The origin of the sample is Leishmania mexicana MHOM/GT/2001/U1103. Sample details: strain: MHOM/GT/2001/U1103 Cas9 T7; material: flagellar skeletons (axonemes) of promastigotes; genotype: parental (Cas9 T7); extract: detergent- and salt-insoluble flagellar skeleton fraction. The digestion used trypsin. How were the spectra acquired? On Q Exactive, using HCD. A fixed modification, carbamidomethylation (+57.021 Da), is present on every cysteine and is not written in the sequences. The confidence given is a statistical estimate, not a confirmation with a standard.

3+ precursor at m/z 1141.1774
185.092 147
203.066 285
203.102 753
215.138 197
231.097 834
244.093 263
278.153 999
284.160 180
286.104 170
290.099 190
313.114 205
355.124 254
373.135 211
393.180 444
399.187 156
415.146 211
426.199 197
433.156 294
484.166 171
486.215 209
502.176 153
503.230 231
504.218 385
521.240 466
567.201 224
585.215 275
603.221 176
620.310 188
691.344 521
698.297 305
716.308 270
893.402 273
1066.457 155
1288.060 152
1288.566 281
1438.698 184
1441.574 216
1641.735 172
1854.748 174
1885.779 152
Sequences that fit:
  TESDSTLIENSIACMESDREFLSDAVQDMK (0.90)
Mods: only the fixed ones
Chemical formula: C139H225N37O57S3
Theoretical neutral mass: 3420.5007 Da
Precursor error: +2.8 ppm
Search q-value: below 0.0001
Protein match: Uncharacterized protein (LMXM_34_3720, E9B6Q0)
Residues: 225-254
Species: Leishmania mexicana
Order not fixed by the main ion series: T1-E2, S3-D4, S5-I8, E9-I12, A13-D18, R19-L22, S23-D24, M29-K30
Peak assignments: 203.066 int SD | 203.102 a2 | 215.138 int TL | 231.097 b2 | 244.093 int EN | 278.153 y2 | 290.099 int SDS | 393.180 y3 | 415.146 b4-H2O | 433.156 b4 | 502.176 b5-H2O | 503.230 y4-H2O | 521.240 y4 | 603.221 b6-H2O | 620.310 y5 | 691.344 y6 | 716.308 b7-H2O | 893.402 y8 | 1066.457 y18²⁺ | 1288.060 y22²⁺ | 1288.566 y22²⁺ M+1 | 1438.698 y12